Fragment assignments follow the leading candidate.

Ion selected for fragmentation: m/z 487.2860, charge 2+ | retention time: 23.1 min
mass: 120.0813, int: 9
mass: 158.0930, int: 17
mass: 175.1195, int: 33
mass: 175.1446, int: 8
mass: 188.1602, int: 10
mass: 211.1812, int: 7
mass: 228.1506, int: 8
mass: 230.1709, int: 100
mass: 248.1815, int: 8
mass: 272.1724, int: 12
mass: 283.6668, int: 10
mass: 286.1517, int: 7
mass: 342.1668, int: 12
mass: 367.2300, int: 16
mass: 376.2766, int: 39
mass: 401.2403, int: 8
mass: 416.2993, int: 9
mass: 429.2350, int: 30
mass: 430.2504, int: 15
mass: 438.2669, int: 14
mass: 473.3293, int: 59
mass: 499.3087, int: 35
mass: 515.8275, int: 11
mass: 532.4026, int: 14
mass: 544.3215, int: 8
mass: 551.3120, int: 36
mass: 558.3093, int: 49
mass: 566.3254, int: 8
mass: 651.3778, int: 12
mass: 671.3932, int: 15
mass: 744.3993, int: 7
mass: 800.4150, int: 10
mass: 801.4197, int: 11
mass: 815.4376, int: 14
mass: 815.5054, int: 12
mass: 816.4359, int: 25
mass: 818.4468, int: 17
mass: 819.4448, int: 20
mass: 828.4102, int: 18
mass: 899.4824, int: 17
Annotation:
- y1, 175.1195
- y5, 544.3215
- b2, 430.2504
- b3, 558.3093
- b4, 671.3932
- y1-17, 158.0930
- y3-17, 286.1517
- cleaved tag, 230.1709
Peptide call: (+229.16)-AEQIAGR
Match probability: 95%
Modifications: a TMT 6/10/11-plex tag on the N-terminus | Calculated monoisotopic mass: 972.5555 Da | Precursor mass error: +2.0 ppm | Matched intensity: 32% | Backbone bonds with an ion: 4 of 6 | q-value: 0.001 | Protein: Phytanoyl-CoA hydroxylase-interacting protein (Phyhip, Q8K0S0) | Position in protein: 127-133 | Species: Mus musculus | Observed mass: 972.557 Da | Residues whose order the peaks leave open: A1-E2, A5-G6

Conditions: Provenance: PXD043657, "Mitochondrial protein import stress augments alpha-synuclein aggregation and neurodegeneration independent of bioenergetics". Biological source: Mus musculus. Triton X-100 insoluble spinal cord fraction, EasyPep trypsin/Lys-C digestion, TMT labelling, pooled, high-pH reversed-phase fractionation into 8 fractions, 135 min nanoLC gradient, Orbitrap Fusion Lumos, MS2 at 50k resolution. Recorded for this sample: material: spinal cord, Triton X-100 insoluble fraction; extract: 0.5% Triton X-100 insoluble fraction. The digestion used trypsin. Acquisition was done on Orbitrap Fusion Lumos.